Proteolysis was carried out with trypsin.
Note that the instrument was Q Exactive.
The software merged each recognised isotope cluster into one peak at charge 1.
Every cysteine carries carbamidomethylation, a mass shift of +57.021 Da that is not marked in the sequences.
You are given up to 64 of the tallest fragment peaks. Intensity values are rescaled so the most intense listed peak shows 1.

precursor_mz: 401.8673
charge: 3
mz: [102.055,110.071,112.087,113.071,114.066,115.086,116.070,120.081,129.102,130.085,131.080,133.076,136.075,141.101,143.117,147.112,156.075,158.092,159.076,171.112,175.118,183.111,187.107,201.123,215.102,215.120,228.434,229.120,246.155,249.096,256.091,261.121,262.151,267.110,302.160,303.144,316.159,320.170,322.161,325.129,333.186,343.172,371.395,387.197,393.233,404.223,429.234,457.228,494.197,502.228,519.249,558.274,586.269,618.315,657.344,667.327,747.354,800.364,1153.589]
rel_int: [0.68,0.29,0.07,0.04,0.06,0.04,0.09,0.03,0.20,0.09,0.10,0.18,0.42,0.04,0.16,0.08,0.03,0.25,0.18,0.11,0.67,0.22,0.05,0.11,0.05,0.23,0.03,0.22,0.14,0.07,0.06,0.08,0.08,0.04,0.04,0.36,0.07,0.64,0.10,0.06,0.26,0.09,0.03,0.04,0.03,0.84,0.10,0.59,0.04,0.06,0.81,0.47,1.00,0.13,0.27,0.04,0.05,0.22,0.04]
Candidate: YRHEVDASAR 99%
Modifications: none
Chemical formula: C50H78N18O17
Monoisotopic mass: 1202.5792 Da
Bond coverage: 8 of 9
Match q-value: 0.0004
Measured neutral mass: 1202.580 Da
Order taken from the database: Y1-R2
Ions assigned:
| m/z | ion |
|---|---|
| 102.055 | imm E |
| 110.071 | imm H |
| 112.087 | imm R-NH3 |
| 131.080 | int AS-CO |
| 136.075 | imm Y |
| 158.092 | y1-NH3+ |
| 159.076 | int AS |
| 175.118 | y1+ |
| 187.107 | int VD-CO |
| 215.102 | int VD |
| 229.120 | b3++ |
| 246.155 | y2+ |
| 249.096 | int HE-H2O |
| 267.110 | int HE |
| 302.160 | b2-H2O+ |
| 303.144 | b2-NH3+ |
| 316.159 | y3-NH3+ |
| 320.170 | b2+ |
| 333.186 | y3+ |
| 343.172 | b5++ |
| 387.197 | y4-NH3+ |
| 404.223 | y4+ |
| 429.234 | a3+ |
| 457.228 | b3+ |
| 502.228 | y5-NH3+ |
| 519.249 | y5+ |
| 558.274 | a4+ |
| 586.269 | b4+ |
| 618.315 | y6+ |
| 667.327 | b5-H2O+ |
| 747.354 | y7+ |
| 800.364 | b6+ |